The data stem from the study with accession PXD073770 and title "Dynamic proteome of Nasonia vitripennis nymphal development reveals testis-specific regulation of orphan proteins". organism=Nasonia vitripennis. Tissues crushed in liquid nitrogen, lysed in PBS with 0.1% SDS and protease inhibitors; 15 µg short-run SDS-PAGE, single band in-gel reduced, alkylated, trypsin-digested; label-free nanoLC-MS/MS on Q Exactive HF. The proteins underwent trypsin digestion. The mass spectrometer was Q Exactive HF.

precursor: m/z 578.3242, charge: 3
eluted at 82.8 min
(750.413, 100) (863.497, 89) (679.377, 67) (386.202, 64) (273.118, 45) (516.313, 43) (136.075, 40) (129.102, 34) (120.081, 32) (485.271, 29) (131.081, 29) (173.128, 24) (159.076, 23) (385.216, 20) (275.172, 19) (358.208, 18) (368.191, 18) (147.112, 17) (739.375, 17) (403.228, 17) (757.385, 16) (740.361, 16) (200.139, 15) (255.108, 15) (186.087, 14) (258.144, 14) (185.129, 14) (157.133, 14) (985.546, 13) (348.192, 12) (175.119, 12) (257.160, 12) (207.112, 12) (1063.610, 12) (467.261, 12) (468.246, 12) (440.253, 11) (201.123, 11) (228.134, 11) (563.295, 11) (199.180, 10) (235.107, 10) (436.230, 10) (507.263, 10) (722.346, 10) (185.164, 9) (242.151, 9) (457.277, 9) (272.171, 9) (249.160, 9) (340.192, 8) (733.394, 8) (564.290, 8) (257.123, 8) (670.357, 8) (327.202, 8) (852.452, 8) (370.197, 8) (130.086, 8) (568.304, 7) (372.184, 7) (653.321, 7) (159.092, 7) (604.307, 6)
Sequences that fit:
* SANLVGQSIIAYLQQK (firm)
Mods: none | Elemental formula: C77H129N21O24 | Precursor error: -0.7 ppm | Backbone bonds with an ion: 13 of 15 | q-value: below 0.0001 | Organism: Nasonia vitripennis | Precursor neutral mass: 1731.951 Da | Stretches of unproven order: S1-A2, G6-Q7
Assignments: y1 = 147.11 | y2 = 275.17 | y3 = 403.23 | y4 = 516.31 | y5 = 679.38 | y5^2 = 340.19 | y6 = 750.41 | y7 = 863.50 | y9 = 1063.61 | b2 = 159.08 | b3 = 273.12 | b4 = 386.20 | b5 = 485.27 | b7 = 670.36 | b8 = 757.39 | y1-H2O = 129.10 | y1-NH3 = 130.09 | y2-H2O = 257.16 | y2-NH3 = 258.14 | y3-H2O = 385.22 | y6-NH3 = 733.39 | b3-H2O = 255.11 | b4-H2O = 368.19 | b5-H2O = 467.26 | b5-NH3 = 468.25 | b7-NH3 = 653.32 | b8-H2O = 739.38 | b8-NH3 = 740.36 | b9-H2O = 852.45 | a2 = 131.08 | a4 = 358.21 | a5 = 457.28 | int IA-CO = 157.13 | int SI-CO = 173.13 | int IA = 185.13 | int AN = 186.09 | int NL-CO = 200.14 | int SI = 201.12 | int AY-CO = 207.11 | int NL = 228.13 | int AY = 235.11 | int LQ = 242.15 | int QQ = 257.12 | int NLV = 327.20 | int IAY = 348.19 | int VGQS = 372.18 | imm. Y = 136.08